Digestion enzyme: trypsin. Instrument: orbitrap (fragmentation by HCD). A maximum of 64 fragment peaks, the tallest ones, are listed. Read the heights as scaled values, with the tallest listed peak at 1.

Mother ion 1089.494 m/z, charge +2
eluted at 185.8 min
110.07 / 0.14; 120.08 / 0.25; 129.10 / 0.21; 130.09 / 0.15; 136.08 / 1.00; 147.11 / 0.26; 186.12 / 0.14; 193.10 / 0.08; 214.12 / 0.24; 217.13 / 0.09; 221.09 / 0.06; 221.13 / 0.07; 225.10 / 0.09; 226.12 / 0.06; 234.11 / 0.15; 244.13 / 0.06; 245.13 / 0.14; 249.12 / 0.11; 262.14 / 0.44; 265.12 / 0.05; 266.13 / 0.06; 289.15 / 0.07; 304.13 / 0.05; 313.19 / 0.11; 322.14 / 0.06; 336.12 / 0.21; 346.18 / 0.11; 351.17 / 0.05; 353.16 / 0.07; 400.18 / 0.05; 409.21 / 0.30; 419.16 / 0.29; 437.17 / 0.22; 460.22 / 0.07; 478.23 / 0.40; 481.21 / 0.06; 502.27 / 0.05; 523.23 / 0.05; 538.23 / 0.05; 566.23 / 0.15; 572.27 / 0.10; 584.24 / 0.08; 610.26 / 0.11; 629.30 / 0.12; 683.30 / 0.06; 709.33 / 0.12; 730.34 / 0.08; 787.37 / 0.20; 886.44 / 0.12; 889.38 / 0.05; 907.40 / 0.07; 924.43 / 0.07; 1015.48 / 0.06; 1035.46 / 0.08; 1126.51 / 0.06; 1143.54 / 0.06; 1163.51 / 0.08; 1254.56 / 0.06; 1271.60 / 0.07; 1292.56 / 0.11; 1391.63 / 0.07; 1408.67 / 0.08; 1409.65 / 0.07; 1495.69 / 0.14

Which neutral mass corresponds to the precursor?
2176.973 Da. Working: subtract the proton mass 1.00728 from the m/z, then multiply by 2.

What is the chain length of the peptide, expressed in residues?
Residues: 19.

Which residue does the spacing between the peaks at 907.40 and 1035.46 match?
The step is 128.06; glutamine (Q) has residue mass 128.06 and matches it.

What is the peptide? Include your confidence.
DGYTFVSHQQEVGTGYFDK
Chance of being right: 0.99

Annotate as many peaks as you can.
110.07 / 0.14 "imm. H"; 120.08 / 0.25 "imm. F"; 129.10 / 0.21 "y1-H2O"; 130.09 / 0.15 "y1-NH3"; 136.08 / 1.00 "imm. Y"; 147.11 / 0.26 "y1"; 186.12 / 0.14 "?"; 193.10 / 0.08 "internal GY-CO"; 214.12 / 0.24 "?"; 217.13 / 0.09 "?"; 221.09 / 0.06 "internal GY"; 221.13 / 0.07 "internal TF-CO"; 225.10 / 0.09 "internal SH"; 226.12 / 0.06 "?"; 234.11 / 0.15 "?"; 244.13 / 0.06 "y2-H2O"; 245.13 / 0.14 "?"; 249.12 / 0.11 "internal TF"; 262.14 / 0.44 "y2"; 265.12 / 0.05 "internal YT"; 266.13 / 0.06 "internal HQ"; 289.15 / 0.07 "?"; 304.13 / 0.05 "internal GYT-H2O"; 313.19 / 0.11 "?"; 322.14 / 0.06 "internal GYT"; 336.12 / 0.21 "b3"; 346.18 / 0.11 "?"; 351.17 / 0.05 "?"; 353.16 / 0.07 "internal SHQ"; 400.18 / 0.05 "?"; 409.21 / 0.30 "y3"; 419.16 / 0.29 "b4-H2O"; 437.17 / 0.22 "b4"; 460.22 / 0.07 "?"; 478.23 / 0.40 "?"; 481.21 / 0.06 "internal SHQQ"; 502.27 / 0.05 "?"; 523.23 / 0.05 "internal HQQE"; 538.23 / 0.05 "?"; 566.23 / 0.15 "b5-H2O"; 572.27 / 0.10 "y4"; 584.24 / 0.08 "b5"; 610.26 / 0.11 "?"; 629.30 / 0.12 "y5"; 683.30 / 0.06 "b6"; 709.33 / 0.12 "?"; 730.34 / 0.08 "y6"; 787.37 / 0.20 "y7"; 886.44 / 0.12 "y8"; 889.38 / 0.05 "b8-H2O"; 907.40 / 0.07 "b8"; 924.43 / 0.07 "?"; 1015.48 / 0.06 "y9"; 1035.46 / 0.08 "b9"; 1126.51 / 0.06 "y10-NH3"; 1143.54 / 0.06 "y10"; 1163.51 / 0.08 "b10"; 1254.56 / 0.06 "y11-NH3"; 1271.60 / 0.07 "y11"; 1292.56 / 0.11 "b11"; 1391.63 / 0.07 "b12"; 1408.67 / 0.08 "y12"; 1409.65 / 0.07 "?"; 1495.69 / 0.14 "y13"